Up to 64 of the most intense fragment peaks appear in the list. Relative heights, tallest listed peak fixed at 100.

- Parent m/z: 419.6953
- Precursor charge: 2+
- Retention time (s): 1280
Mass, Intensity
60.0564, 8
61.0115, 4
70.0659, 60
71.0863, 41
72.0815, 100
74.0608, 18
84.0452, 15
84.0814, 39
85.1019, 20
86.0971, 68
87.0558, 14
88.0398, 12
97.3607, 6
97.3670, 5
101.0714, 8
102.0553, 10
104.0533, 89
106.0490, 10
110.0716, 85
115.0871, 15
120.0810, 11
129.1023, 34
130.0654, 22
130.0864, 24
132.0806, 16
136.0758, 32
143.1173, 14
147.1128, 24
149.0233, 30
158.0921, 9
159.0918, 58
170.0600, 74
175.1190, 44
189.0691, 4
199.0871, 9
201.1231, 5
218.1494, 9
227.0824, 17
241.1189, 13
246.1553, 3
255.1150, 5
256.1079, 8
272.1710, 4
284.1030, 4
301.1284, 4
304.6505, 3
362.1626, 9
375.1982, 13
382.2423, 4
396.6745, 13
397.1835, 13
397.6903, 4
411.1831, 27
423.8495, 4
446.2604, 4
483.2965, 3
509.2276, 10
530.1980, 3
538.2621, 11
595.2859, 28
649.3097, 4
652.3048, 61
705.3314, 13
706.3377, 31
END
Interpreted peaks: 175.1190 = y1 +R, 375.1982 = y3 +AE, 538.2621 = y4 +Y, 595.2859 = y5 +G, 652.3048 = y6 +G, 301.1284 = b3 +WGG, 158.0921 = y1-NH3, 411.1831 = prec-NH3 2+, 84.0452 = immonium E-H2O, 102.0553 = immonium E, 136.0758 = immonium Y, 159.0918 = immonium W
Call: WGGYAER [0.99]
Formula: C38H51N11O11
Calculated monoisotopic mass: 837.3770 Da
Precursor error: -1.1 ppm
Share of listed intensity explained: 23%
Cleavages seen: 5 of 6
Source protein: Alcohol dehydrogenase GroES domain protein (Pden_4991, A1BC07)
Position in protein: 96-102
Species: Paracoccus denitrificans

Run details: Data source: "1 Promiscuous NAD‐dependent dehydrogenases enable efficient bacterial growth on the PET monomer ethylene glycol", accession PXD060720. The biological source of the sample is Paracoccus denitrificans SD1. Recorded for this sample: material: cells. Proteolysis was carried out with trypsin. The peptide ions were fragmented by HCD; the mass spectrometer was Orbitrap Exploris 480.